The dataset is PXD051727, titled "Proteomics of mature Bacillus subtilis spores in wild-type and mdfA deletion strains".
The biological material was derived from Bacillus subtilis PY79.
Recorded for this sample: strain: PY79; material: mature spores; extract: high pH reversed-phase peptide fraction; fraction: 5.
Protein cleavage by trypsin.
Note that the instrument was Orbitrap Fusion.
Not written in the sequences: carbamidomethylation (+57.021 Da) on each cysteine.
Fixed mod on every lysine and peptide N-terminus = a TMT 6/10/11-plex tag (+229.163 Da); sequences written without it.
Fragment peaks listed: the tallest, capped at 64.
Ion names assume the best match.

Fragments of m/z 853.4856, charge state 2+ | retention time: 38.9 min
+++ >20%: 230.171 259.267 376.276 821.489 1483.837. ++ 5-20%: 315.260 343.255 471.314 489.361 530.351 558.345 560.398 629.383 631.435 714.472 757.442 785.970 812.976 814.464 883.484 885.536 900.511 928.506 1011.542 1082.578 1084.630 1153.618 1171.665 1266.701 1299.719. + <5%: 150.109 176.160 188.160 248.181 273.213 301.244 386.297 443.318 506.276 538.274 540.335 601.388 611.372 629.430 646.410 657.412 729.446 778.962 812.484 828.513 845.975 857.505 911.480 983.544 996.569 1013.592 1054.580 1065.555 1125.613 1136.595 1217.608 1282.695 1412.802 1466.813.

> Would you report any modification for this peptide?
Yes, the following: oxidation on M8.

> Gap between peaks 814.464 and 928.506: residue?
A gap of 114.042 fits asparagine (N), residue mass 114.043.

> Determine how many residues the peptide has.
12 amino acid residues.

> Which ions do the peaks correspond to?
376.276 y1; 489.361 y2; 560.398 y3; 631.435 y4; 343.255 b1; 471.314 b2; 558.345 b3; 629.383 b4; 757.442 b5; 814.464 b6; 928.506 b7; 1217.608 b10; 714.472 y5-CH4SO; 828.513 y6-CH4SO; 885.536 y7-CH4SO; 1013.592 y8-CH4SO; 1084.630 y9-CH4SO; 1171.665 y10-CH4SO; 1299.719 y11-CH4SO; 540.335 b3-H2O; 611.372 b4-H2O; 911.480 b7-NH3; 1011.542 b8-CH4SO; 1082.578 b9-CH4SO; 1153.618 b10-CH4SO; 1266.701 b11-CH4SO; 315.260 a1; 443.318 a2; 530.351 a3; 601.388 a4; 729.446 a5; 900.511 a7; 821.489 precursor-CH4SO²⁺; 230.171 tag ion

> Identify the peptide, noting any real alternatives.
LQSAQGNM[Oxidation]AAIK, 99%

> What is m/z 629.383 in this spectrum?
That peak, m/z 629.383, is b4: the first 4 residues (LQSA), charge 1+.

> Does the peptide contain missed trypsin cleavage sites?
None.